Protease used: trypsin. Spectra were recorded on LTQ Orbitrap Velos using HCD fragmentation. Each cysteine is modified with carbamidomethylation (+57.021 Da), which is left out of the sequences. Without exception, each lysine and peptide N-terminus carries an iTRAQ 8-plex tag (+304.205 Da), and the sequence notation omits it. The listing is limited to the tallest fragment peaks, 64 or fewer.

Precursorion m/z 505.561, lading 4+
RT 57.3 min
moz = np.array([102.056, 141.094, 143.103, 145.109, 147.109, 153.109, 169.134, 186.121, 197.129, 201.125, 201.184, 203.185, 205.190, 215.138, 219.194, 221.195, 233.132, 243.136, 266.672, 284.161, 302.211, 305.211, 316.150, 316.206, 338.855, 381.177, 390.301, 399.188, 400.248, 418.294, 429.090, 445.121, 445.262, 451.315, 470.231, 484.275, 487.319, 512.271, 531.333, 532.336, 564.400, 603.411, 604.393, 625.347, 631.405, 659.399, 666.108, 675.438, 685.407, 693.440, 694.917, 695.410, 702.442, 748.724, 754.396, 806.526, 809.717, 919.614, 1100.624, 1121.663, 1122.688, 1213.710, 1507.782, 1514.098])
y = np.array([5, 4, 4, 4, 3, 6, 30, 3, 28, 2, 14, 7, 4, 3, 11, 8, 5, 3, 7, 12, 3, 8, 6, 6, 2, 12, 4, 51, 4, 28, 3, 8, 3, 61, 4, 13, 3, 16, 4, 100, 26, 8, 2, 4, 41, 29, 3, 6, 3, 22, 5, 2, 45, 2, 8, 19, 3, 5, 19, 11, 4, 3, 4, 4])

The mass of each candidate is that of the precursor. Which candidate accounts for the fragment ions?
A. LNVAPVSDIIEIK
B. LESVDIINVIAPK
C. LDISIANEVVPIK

Choice A, LNVAPVSDIIEIK.

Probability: 99%
Identified fragments:
y1	451.32
y2	564.40
y3	693.44
y4	806.53
y5	919.61
y7	1121.66
y9^2+	659.40
y10^2+	694.92
b1	418.29
b2	532.34
b3	631.41
b4	702.44
b8	1100.62
b9	1213.71
y3-18	675.44
b4-17	685.41
a1	390.30
a3	603.41
int(PV-28)	169.13
int(PV)	197.13
int(IE-28)	215.14
int(IE)	243.14
int(PVS)	284.16
int(SDI)	316.15
int(PVSD)	399.19
int(PVSDI)	512.27
int(PVSDII)	625.35
immonium E	102.06
intact tag	305.21
y10^2+ M+1	695.41